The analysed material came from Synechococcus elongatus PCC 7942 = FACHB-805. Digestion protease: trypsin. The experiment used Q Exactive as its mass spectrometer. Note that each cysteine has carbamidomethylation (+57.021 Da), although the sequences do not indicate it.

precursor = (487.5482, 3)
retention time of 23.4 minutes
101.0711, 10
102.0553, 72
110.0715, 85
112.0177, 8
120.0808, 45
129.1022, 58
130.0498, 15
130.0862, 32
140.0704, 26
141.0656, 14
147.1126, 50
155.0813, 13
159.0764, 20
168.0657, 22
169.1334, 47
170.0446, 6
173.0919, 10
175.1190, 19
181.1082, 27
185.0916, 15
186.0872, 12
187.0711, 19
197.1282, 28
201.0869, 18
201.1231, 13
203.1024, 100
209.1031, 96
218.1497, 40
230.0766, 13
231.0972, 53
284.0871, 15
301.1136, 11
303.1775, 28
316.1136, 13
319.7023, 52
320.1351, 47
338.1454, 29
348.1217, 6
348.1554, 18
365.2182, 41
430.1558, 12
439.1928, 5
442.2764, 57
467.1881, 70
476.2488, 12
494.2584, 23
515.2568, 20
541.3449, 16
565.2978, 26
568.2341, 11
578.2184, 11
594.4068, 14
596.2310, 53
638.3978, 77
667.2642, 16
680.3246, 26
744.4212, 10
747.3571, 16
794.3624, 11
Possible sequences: {"HAEEEANDAEFAK": 0.99}
Formula: C61H89N17O25
Explained intensity: 60%
Cleavages seen: 11 of 12
Precursor neutral mass: 1459.623 Da
Peak labels:
147.1126,y1 +K
218.1497,y2 +A
365.2182,y3 +F
494.2584,y4 +E
565.2978,y5 +A
680.3246,y6 +D
794.3624,y7 +N
209.1031,b2 +HA
338.1454,b3 +E
467.1881,b4 +E
596.2310,b5 +E
667.2642,b6 +A
129.1022,y1-H2O
130.0862,y1-NH3
201.1231,y2-NH3
476.2488,y4-H2O
320.1351,b3-H2O
578.2184,b5-H2O
181.1082,a2
439.1928,a4
568.2341,a5
159.0764,int(DA-CO)
173.0919,int(AE-CO)
186.0872,int(AN)
187.0711,int(DA)
201.0869,int(AE)
230.0766,int(ND)
301.1136,int(AND)
316.1136,int(DAE)
348.1554,int(AEF)
430.1558,int(EAND)
102.0553,imm(E)
110.0715,imm(H)
120.0808,imm(F)